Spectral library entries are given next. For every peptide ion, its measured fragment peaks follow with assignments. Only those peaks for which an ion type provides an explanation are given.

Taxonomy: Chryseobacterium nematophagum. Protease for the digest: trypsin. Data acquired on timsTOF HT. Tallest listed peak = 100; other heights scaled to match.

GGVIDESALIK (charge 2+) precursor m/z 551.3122
260.197 <2> y2
373.280 <3> y3
401.202 <2> internal-ESAL
403.145 <6> internal-DESA
444.317 <1> y4
531.352 <9> y5
542.792 <2> precursor-17^2
642.390 <1> y6-18
660.391 <19> y6
757.399 <3> y7-18
775.421 <100> y7
842.430 <2> b9
870.497 <3> y8-18
888.504 <71> y8
P(correct): 0.99

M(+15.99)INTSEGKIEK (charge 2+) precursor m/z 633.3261
261.125 <21> b2
389.242 <14> y3
574.359 <17> y5
601.325 <33> precursor-64^2
624.316 <18> precursor-18^2
624.813 <28> precursor-17^2
703.405 <17> y6
790.433 <62> y7
891.479 <34> y8
987.510 <18> y9-18
988.489 <15> y9-17
1005.526 <100> y9
P(correct): 0.99

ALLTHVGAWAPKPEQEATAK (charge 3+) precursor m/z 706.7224
399.260 <1> b4
518.310 <1> b5-18
536.317 <2> b5
549.796 <1> y10^2
585.317 <2> y11^2
607.393 <1> a6
635.388 <5> b6
647.338 <2> y6
692.411 <2> b7
763.451 <4> b8
873.434 <19> y8
949.523 <4> b9
1001.513 <1> y9
1020.563 <7> b10
1098.581 <7> y10
1169.610 <1> y11
1426.746 <1> y13
1483.762 <12> y14
1582.833 <9> y15
1719.878 <7> y16
1820.938 <20> y17
1882.981 <1> b18-18
1900.997 <1> b18
1934.017 <20> y18
2047.106 <3> y19
2118.143 <100> precursor
P(correct): 0.99

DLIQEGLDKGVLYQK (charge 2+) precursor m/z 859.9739
342.204 <1> b3
438.234 <2> y3
470.260 <1> b4
551.318 <2> y4
599.297 <1> b5
680.865 <2> y12-17^2
707.413 <3> y6
835.507 <2> y7
950.528 <2> y8
1120.641 <4> y10
1168.618 <2> b11
1249.672 <2> y11
1281.711 <1> b12
1360.722 <1> y12-17
1377.742 <6> y12
1490.827 <5> y13
1718.938 <100> precursor
P(correct): 0.99